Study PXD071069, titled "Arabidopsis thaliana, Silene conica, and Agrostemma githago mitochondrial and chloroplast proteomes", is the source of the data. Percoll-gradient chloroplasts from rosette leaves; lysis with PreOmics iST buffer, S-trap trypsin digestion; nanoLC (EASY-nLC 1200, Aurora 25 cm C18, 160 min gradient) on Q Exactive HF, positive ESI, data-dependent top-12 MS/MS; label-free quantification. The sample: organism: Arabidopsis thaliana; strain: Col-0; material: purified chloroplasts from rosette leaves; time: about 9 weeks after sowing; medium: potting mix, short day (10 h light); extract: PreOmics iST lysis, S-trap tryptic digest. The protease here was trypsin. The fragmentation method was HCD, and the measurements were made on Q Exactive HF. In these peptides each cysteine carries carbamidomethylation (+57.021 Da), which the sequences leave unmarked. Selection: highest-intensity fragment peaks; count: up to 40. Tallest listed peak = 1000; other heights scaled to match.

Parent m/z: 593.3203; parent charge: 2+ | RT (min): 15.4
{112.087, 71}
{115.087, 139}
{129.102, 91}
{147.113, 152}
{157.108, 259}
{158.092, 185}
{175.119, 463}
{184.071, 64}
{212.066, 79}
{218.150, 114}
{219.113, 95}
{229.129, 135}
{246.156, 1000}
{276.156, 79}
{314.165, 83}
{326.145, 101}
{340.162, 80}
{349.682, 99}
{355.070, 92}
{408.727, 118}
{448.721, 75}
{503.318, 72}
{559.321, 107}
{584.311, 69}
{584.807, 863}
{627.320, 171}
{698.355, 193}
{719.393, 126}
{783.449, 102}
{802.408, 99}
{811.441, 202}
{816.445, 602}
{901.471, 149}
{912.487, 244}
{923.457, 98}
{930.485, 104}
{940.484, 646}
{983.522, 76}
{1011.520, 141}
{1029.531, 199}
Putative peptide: RQVNEAIEAR [almost certain]
Theoretical neutral mass: 1184.6262 Da
Precursor error: -0.1 ppm
Share of listed intensity explained: 72%
Observed mass: 1184.626 Da
Order taken from the database: N4-E5
Identified fragments:
246.16 y2
584.81 precursor-NH3^2
940.48 b8
175.12 y1
157.11 y1-H2O
912.49 a8
811.44 b7
1029.53 y9
698.36 b6
158.09 y1-NH3
627.32 b5
901.47 y8
1011.52 b9
229.13 y2-NH3
559.32 y5
783.45 a7
349.68 b6^2
802.41 y7
923.46 b8-NH3
314.17 b5^2
983.52 a9
112.09 imm R-NH3
584.31 precursor-H2O^2